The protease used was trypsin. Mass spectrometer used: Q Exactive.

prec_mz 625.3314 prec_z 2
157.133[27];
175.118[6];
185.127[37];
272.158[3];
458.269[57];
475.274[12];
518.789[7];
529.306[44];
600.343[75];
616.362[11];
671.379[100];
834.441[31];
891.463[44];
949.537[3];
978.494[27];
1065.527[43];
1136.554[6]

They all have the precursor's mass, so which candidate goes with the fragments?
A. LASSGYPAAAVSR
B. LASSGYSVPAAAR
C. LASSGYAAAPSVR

C - LASSGYAAAPSVR.

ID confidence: very high
Marked peaks: 671.379 -> y7 | 600.343 -> y6 | 458.269 -> y4 | 529.306 -> y5 | 891.463 -> y9 | 1065.527 -> y11 | 185.127 -> b2 | 834.441 -> y8 | 978.494 -> y10 | 157.133 -> a2 | 175.118 -> y1 | 1136.554 -> y12 | 272.158 -> b3